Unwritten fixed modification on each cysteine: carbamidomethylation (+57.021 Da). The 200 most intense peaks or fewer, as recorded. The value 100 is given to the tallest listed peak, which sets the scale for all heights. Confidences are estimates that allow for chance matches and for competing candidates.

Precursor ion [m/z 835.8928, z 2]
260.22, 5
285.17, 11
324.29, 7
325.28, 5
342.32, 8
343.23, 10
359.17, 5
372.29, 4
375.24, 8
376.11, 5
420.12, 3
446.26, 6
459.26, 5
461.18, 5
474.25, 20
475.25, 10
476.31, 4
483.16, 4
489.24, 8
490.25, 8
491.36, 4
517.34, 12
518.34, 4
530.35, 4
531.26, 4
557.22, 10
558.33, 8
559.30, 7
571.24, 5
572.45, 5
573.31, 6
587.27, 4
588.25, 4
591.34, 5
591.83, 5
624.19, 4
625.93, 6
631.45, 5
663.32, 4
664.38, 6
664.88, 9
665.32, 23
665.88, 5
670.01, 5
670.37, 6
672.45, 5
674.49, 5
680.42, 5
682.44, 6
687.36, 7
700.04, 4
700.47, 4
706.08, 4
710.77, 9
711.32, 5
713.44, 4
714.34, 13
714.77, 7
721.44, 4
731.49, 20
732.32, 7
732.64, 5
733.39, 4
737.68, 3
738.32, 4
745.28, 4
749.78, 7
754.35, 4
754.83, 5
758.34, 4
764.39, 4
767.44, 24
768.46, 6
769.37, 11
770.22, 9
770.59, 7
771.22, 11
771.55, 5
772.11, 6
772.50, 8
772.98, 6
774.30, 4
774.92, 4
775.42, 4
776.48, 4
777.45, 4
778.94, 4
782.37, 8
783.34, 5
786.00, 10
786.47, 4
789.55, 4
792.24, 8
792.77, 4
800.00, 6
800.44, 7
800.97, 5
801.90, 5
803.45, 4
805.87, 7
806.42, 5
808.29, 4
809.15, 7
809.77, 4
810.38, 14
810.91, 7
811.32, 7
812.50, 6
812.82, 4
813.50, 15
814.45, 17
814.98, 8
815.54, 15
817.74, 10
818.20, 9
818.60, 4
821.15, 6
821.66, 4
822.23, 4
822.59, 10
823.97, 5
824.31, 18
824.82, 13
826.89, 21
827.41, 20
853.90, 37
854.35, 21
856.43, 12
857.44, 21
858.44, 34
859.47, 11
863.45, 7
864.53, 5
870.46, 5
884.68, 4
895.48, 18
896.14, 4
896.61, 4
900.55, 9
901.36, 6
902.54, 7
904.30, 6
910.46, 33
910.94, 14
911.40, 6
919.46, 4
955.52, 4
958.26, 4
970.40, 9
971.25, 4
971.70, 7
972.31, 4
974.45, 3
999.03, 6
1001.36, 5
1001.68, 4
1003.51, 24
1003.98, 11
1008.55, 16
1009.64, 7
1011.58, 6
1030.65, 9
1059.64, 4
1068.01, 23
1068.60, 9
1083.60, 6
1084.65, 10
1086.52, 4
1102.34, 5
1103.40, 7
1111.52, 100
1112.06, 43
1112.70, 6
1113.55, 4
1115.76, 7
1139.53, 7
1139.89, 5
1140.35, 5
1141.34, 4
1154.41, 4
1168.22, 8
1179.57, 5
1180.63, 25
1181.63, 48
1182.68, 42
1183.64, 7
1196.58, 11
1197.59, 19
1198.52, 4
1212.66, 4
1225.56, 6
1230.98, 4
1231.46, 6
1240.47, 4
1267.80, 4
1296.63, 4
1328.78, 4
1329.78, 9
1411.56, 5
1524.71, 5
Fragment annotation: 260.22 -> y2 +LK, 375.24 -> y3 +D, 446.26 -> y4 +A, 517.34 -> y5 +A, 680.42 -> y6 +Y, 767.44 -> y7 +S, 895.48 -> y8 +Q, 1008.55 -> y9 +L, 1139.53 -> y10 +M, 714.34 -> y12(2+) +CQ, 776.48 -> b7, 1225.56 -> b11, 1296.63 -> b12 +A, 1411.56 -> b13 +D, 1524.71 -> b14 +L, 758.34 -> b7-18, 974.45 -> b9-17, 826.89 -> parent-18(2+), 518.34 -> y5 M+1, 768.46 -> y7 M+1, 1009.64 -> y9 M+1
Putative peptide: ATACQMLQSYAADLK (90%)
Molecular formula: C70H115N19O24S2; Precursor error: -5.6 ppm; Intensity explained: 10%; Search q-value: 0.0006; Measured neutral mass: 1669.771 Da

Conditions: The sample material stems from Prymnesium parvum. Conditions of this sample: strain: 12B1; material: lyophilized cell pellet; extract: tryptic peptides (urea/SDS lysate). The enzyme used for digestion was trypsin. The peptide ions were fragmented by CID; the mass spectrometer was Orbitrap Fusion. Expect fragment mass errors of up to 0.5 m/z.